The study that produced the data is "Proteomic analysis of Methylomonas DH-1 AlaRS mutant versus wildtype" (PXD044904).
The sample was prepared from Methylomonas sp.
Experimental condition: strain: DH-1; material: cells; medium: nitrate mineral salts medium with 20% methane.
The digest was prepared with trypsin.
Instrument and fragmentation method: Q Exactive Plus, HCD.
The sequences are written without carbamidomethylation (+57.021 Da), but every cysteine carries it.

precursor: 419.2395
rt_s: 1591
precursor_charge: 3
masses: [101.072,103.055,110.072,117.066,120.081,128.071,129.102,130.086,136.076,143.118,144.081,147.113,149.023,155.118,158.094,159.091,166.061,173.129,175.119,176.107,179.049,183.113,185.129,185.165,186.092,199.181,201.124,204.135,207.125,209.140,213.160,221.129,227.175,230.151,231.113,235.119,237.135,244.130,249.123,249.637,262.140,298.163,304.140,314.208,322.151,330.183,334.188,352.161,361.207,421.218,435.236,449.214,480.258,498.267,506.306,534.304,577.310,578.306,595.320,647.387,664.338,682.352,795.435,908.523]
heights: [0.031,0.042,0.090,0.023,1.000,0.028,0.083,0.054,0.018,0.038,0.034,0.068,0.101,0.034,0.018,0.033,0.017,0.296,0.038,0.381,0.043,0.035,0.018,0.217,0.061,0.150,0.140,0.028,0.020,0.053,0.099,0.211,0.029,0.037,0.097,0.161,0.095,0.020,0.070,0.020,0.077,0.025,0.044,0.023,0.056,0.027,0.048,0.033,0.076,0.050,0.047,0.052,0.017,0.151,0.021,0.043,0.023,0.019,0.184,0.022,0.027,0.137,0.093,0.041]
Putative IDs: {"FTVLISPHVN(deam)K": "secure"}
Elemental formula: C59H94N14O16
Precursor error: -0.4 ppm
Matched intensity: 79%
Bonds covered: 9 of 10
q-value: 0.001
From protein: Small ribosomal subunit protein uS10 (rpsJ, A0A177LUR7)
Residues: 49-59
Order not fixed by the main ion series: F1-T2
Ion assignments: 110.072 [imm(H)], 120.081 [imm(F)], 129.102 [y1-H2O], 130.086 [y1-NH3], 147.113 [y1], 173.129 [int TV-CO], 183.113 [int TV-H2O], 185.165 [int VL-CO], 199.181 [int LI-CO], 201.124 [int TV], 207.125 [int PH-CO], 209.140 [int HV-CO], 213.160 [int VL], 221.129 [a2], 227.175 [int LI], 231.113 [b2-H2O], 235.119 [int PH], 237.135 [int HV], 244.130 [y2-H2O], 249.123 [b2], 249.637 [y4²⁺], 262.140 [y2], 298.163 [y5²⁺], 304.140 [int SPH-H2O], 314.208 [int TVL], 322.151 [int SPH], 330.183 [b3-H2O], 334.188 [int PHV], 352.161 [int HVN(deam)], 361.207 [y3], 421.218 [int SPHV], 435.236 [int ISPH], 449.214 [int PHVN(deam)], 480.258 [y4-H2O], 498.267 [y4], 595.320 [y5], 664.338 [y6-H2O], 682.352 [y6], 795.435 [y7], 908.523 [y8]